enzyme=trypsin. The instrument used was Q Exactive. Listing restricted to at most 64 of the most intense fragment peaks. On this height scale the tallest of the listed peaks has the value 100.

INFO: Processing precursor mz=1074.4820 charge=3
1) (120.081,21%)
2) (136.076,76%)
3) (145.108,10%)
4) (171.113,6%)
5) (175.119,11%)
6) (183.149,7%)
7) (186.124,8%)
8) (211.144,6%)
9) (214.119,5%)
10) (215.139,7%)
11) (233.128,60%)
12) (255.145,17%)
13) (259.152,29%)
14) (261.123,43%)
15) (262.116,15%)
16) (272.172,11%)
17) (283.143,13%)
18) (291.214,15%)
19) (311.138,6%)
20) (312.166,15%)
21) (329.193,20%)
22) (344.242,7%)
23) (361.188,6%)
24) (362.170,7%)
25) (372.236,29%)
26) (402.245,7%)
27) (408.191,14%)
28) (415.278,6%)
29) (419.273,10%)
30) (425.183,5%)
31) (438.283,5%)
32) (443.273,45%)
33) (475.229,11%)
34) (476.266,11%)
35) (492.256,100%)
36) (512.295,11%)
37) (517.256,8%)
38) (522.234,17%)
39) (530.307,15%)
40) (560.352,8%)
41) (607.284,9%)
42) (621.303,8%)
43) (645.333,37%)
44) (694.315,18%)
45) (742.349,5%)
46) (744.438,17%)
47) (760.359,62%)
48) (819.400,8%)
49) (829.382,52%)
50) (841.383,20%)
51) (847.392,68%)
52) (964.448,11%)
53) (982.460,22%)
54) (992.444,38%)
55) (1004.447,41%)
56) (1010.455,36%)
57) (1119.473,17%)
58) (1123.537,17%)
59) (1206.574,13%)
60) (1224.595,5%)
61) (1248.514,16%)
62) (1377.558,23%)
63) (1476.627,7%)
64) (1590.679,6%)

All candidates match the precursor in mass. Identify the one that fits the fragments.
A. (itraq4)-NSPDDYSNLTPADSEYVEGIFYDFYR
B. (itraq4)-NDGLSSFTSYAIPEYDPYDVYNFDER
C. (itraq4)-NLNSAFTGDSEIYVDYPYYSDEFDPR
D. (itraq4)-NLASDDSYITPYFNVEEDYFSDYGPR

Choice D, (itraq4)-NLASDDSYITPYFNVEEDYFSDYGPR.

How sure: 0.99
Peak identities: 175.119 [y1+]; 272.172 [y2+]; 329.193 [y3+]; 492.256 [y4+]; 607.284 [y5+]; 694.315 [y6+]; 841.383 [y7+]; 1004.447 [y8+]; 1119.473 [y9+]; 1248.514 [y10+]; 1377.558 [y11+]; 1476.627 [y12+]; 1590.679 [y13+]; 259.152 [b1+]; 372.236 [b2+]; 443.273 [b3+]; 530.307 [b4+]; 645.333 [b5+]; 760.359 [b6+]; 847.392 [b7+]; 1010.455 [b8+]; 1123.537 [b9+]; 1224.595 [b10+]; 255.145 [y2-NH3+]; 312.166 [y3-NH3+]; 475.229 [y4-NH3+]; 512.295 [b4-H2O+]; 742.349 [b6-H2O+]; 829.382 [b7-H2O+]; 992.444 [b8-H2O+]; 1206.574 [b10-H2O+]; 344.242 [a2+]; 415.278 [a3+]; 819.400 [a7+]; 982.460 [a8+]; 186.124 [internal-NV-CO]; 214.119 [internal-NV]; 215.139 [internal-IT]; 233.128 [internal-PY-CO]; 261.123 [internal-PY]; 262.116 [internal-FN]; 283.143 [internal-YF-CO]; 311.138 [internal-YF]; 361.188 [internal-FNV]; 362.170 [internal-TPY]; 408.191 [internal-PYF]; 425.183 [internal-YFN]; 522.234 [internal-PYFN]; 621.303 [internal-PYFNV]; 120.081 [immonium F]; 136.076 [immonium Y]; 145.108 [tag ion]